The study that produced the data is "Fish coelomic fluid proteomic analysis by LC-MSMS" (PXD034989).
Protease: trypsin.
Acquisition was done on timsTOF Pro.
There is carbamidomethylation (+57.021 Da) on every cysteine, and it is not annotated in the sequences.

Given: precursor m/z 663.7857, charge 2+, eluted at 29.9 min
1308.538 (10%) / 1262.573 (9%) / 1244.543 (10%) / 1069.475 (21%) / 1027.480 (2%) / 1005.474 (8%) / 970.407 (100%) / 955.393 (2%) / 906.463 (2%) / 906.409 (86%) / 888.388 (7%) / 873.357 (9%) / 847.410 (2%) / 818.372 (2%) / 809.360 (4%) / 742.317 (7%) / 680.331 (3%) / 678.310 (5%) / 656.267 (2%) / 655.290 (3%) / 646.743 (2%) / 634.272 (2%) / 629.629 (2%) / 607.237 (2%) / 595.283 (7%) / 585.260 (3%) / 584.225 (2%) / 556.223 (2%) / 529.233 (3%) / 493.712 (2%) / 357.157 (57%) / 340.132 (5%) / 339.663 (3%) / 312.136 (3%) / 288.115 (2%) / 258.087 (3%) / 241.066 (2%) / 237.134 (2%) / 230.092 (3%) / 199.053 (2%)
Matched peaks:
* 595.28 = y4
* 742.32 = y5 +M(+15.99)
* 873.36 = y6 +M
* 970.41 = y7 +P
* 1069.48 = y8 +V
* 258.09 = b2 +CP
* 357.16 = b3 +V
* 809.36 = y6-CH4SO
* 906.41 = y7-CH4SO
* 1005.47 = y8-CH4SO
* 230.09 = a2
Candidates, best first:
  CPVPMM(+15.99)YQER, very high
Elemental formula: C55H87N15O17S3
Precursor error: +0.1 ppm
Backbone bonds with an ion: 5 of 9
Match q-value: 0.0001
Neutral mass: 1325.557 Da
Residues whose order the peaks leave open: C1-P2, Y7-R10